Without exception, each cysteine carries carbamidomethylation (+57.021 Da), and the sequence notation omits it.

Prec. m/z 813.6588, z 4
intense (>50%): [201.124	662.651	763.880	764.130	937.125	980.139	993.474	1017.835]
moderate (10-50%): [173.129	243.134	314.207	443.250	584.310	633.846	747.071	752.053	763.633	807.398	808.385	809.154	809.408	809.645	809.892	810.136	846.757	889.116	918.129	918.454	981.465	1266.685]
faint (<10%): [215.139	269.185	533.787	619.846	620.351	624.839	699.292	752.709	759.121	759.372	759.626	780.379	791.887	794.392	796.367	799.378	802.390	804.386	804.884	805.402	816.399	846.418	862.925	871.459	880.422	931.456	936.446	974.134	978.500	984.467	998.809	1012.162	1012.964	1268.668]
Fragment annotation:
mz,ion
780.379,y13(2+)
880.422,y15(2+)
993.474,y17(2+)
662.651,y17(3+)
794.392,y21(3+)
846.418,y22(3+)
889.116,y23(3+)
918.129,y24(3+)
937.125,y25(3+)
980.139,y26(3+)
1017.835,y27(3+)
763.633,y27(4+)
201.124,b2
314.207,b3
443.250,b4
871.459,b8
584.310,b11(2+)
1266.685,b12
633.846,b12(2+)
807.398,y14-NH3(2+)
936.446,y16-NH3(2+)
984.467,y17-H2O(2+)
624.839,b12-H2O(2+)
173.129,a2
809.154,prec-H2O(4+)
809.408,prec-NH3(4+)
215.139,int(LE-CO)
243.134,int(LE)
763.880,y27(4+)+i
764.130,y27(4+)+2i
846.757,y22(3+)+i
Hits: {"SLLEGSQRPQAVPEEASFPRDQEATHFPK": 0.90}
Modified residues: none; Monoisotopic mass: 3250.6007 Da; Matched intensity: 76%

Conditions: The sample: run type: standard. The experiment used HCD for fragmentation. No biological sample was used; the peptides were synthesised.